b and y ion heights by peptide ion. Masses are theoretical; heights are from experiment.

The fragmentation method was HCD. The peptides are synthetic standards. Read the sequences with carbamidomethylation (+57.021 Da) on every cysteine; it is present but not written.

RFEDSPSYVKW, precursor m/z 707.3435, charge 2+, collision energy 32
```
[205.097,7.0] <y1>
[333.192,56.0] <y2>
[410.185,4.0] <b7++>
[432.261,6.0] <y3>
[548.246,40.0] <b4>
[635.278,18.0] <b5>
[819.363,50.0] <b7>
[982.427,82.0] <b8>
[1081.495,100.0] <b9>
[1209.590,11.0] <b10>
```

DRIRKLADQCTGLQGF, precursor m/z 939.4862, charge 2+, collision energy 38
```
[166.086,36.0] <y1>
[223.108,18.0] <y2>
[272.135,17.0] <b2>
[351.166,21.0] <y3>
[484.785,100.0] <b8++>
[541.320,18.0] <b4>
[548.815,15.0] <b9++>
[628.830,14.0] <b10++>
[707.865,32.0] <b12++>
[764.407,32.0] <b13++>
[828.436,36.0] <b14++>
[853.537,25.0] <b7>
[881.973,61.0] <y15++>
[910.409,11.0] <y8>
[968.564,49.0] <b8>
```

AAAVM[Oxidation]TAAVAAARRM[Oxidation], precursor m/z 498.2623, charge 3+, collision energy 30
```
[143.081,36.0] <b2>
[214.119,32.0] <b3>
[313.187,5.0] <b4>
[346.187,1.0] <y6++>
[431.240,6.0] <y8++>
[466.758,12.0] <y9++>
[478.255,1.0] <y3>
[517.282,51.0] <y10++>
[590.800,100.0] <y11++>
[640.334,37.0] <y12++>
[675.853,50.0] <y13++>
[711.371,6.0] <y14++>
```

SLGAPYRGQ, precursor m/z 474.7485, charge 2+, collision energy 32
```
[147.076,5.0] <y1>
[201.123,28.0] <b2>
[258.145,49.0] <b3>
[310.661,18.0] <y5++>
[329.182,3.0] <b4>
[360.199,2.0] <y3>
[523.262,6.0] <y4>
[620.315,100.0] <y5>
[691.352,8.0] <y6>
[748.374,98.0] <y7>
```

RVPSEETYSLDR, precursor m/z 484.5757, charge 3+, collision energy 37
```
[175.119,57.0] <y1>
[177.118,1.0] <b3++>
[256.177,32.0] <b2>
[290.146,15.0] <y2>
[349.677,1.0] <b6++>
[353.230,1.0] <b3>
[400.201,2.0] <b7++>
[403.230,26.0] <y3>
[440.262,25.0] <b4>
[490.262,100.0] <y4>
[525.249,1.0] <b9++>
[569.304,63.0] <b5>
[653.325,52.0] <y5>
[698.347,43.0] <b6>
[754.373,26.0] <y6>
[799.394,13.0] <b7>
[883.416,5.0] <y7>
```

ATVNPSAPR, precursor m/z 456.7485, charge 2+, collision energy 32
```
[173.092,15.0] <b2>
[175.119,2.0] <y1>
[264.150,25.0] <y5++>
[272.172,6.0] <y2>
[321.172,4.0] <y6++>
[343.209,4.0] <y3>
[386.203,2.0] <b4>
[430.241,9.0] <y4>
[527.294,100.0] <y5>
[641.325,43.0] <b7>
[740.405,15.0] <y7>
```

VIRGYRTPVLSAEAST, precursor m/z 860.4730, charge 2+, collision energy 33
```
[213.160,47.6] <b2>
[278.135,38.1] <y3>
[369.261,100.0] <b3>
[426.282,14.3] <b4>
[521.811,33.3] <b9++>
[565.246,14.3] <y6>
[578.353,52.4] <b10++>
[589.346,14.3] <b5>
[621.870,42.8] <b11++>
[721.909,81.0] <b13++>
[745.447,38.1] <b6>
[754.397,57.1] <y14++>
[757.428,9.5] <b14++>
[810.939,19.0] <y15++>
[874.452,33.3] <y9>
[975.499,9.5] <y10>
[1131.600,14.3] <y11>
[1294.664,14.3] <y12>
[1351.685,85.7] <y13>
```

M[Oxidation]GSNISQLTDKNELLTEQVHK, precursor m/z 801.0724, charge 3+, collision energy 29
```
[147.113,12.0] <y1>
[205.064,56.0] <b2>
[284.172,40.0] <y2>
[292.096,16.0] <b3>
[383.240,10.0] <y3>
[406.139,18.0] <b4>
[511.299,15.0] <y4>
[519.223,28.0] <b5>
[640.341,18.0] <y5>
[669.872,11.0] <y11++>
[717.830,13.0] <b13++>
[727.386,14.0] <y12++>
[741.389,57.0] <y6>
[777.910,19.0] <y13++>
[830.914,5.0] <b15++>
[834.452,26.0] <y14++>
[847.398,7.0] <b8>
[854.473,57.0] <y7>
[898.481,11.0] <y15++>
[941.997,100.0] <y16++>
[967.557,32.0] <y8>
[998.539,22.0] <y17++>
[1055.561,29.0] <y18++>
[1063.472,6.0] <b10>
[1096.600,17.0] <y9>
[1099.077,22.0] <y19++>
[1127.587,27.0] <y20++>
[1210.643,16.0] <y10>
```

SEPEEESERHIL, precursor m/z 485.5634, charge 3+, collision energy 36
```
[132.102,45.0] <y1>
[217.082,93.0] <b2>
[245.186,22.0] <y2>
[382.245,11.0] <y3>
[538.346,34.0] <y4>
[571.278,20.0] <y9++>
[619.804,40.0] <y10++>
[754.421,72.0] <y6>
[883.463,61.0] <y7>
[1012.506,100.0] <y8>
[1141.548,78.0] <y9>
```

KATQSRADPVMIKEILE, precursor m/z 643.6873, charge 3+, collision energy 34
```
[148.060,37.0] <y1>
[200.139,9.8] <b2>
[261.145,38.1] <y2>
[301.187,2.2] <b3>
[336.693,1.1] <b6++>
[374.229,2.2] <y3>
[429.725,100.0] <b8++>
[478.251,4.3] <b9++>
[503.271,2.2] <y4>
[527.786,16.3] <b10++>
[536.310,2.2] <y9++>
[593.306,28.3] <b11++>
[631.366,5.4] <y5>
[649.848,19.6] <b12++>
[713.895,6.5] <b13++>
[744.450,2.2] <y6>
[778.417,15.2] <b14++>
[834.959,5.4] <b15++>
[858.443,9.8] <b8>
[865.461,3.3] <y15++>
[875.491,2.2] <y7>
[900.980,3.3] <y16++>
[1054.564,3.3] <b10>
[1071.612,4.3] <y9>
[1185.604,3.3] <b11>
```

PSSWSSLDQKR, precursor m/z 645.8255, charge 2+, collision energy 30
```
[175.119,28.6] <y1>
[185.092,26.5] <b2>
[272.124,24.5] <b3>
[303.214,4.1] <y2>
[417.227,4.1] <y7++>
[431.272,26.5] <y3>
[458.203,6.1] <b4>
[510.267,8.2] <y8++>
[546.299,16.3] <y4>
[553.783,44.9] <y9++>
[597.299,46.9] <y10++>
[659.383,14.3] <y5>
[746.416,49.0] <y6>
[833.448,100.0] <y7>
[860.378,6.1] <b8>
[1019.527,40.8] <y8>
[1106.559,53.1] <y9>
[1116.532,2.0] <b10>
[1193.591,44.9] <y10>
```

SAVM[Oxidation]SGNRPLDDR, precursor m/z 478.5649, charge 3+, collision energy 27
```
[159.076,22.0] <b2>
[175.119,7.0] <y1>
[258.145,11.0] <b3>
[290.146,25.0] <y2>
[405.173,4.0] <y3>
[443.230,2.0] <y7++>
[471.741,12.0] <y8++>
[515.257,64.0] <y9++>
[588.775,100.0] <y10++>
[615.310,4.0] <y5>
[638.309,71.0] <y11++>
[673.828,6.0] <y12++>
```